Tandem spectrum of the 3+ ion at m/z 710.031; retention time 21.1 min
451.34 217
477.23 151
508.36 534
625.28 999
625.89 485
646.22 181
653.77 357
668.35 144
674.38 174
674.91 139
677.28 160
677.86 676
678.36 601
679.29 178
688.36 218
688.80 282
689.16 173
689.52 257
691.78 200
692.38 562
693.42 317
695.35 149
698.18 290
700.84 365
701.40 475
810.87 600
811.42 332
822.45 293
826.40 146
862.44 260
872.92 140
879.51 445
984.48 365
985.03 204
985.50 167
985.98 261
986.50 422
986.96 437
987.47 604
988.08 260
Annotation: y1 +K[TMTpro] at 451.34 | y2 +G at 508.36 | y5 +QQD at 879.51 | y9++ at 653.77 | y12++ +ETD at 826.40 | b2 +[TMTpro]-GD at 477.23 | b5 +ETD at 822.45 | b9++ at 625.28 | b10++ +Q at 689.52 | b12++ +QD at 810.87 | y5-NH3 at 862.44
Proposed peptide: [TMTpro]-GDETDRGVDQQDGK[TMTpro], probability 90%
Modifications: a TMTpro tag on the N-terminus and a TMTpro tag on K14; Calculated mass: 2127.0689 Da; Explained intensity: 32%; Cleavages seen: 6 of 13; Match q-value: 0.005; Neutral mass: 2127.071 Da

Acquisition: Derived from Homo sapiens. Sample details: strain: Ramos; material: cells; extract: streptavidin enrichment of probe-labelled proteins (protein-directed ABPP); method: TMT multiplex, MS3, Orbitrap; multiplexed conditions: DMSO or competitors FWG-1A, FWG-1B, FWG-2A, FWG-2B (50 µM, 3 h) followed by alkyne probes FWG-3A, FWG-3B, FWG-4A, FWG-4B (10 µM, 1 h); fraction: 03. The peptides result from digestion with trypsin. Fragmentation was carried out by CID. Fragment tolerance: 0.5 m/z.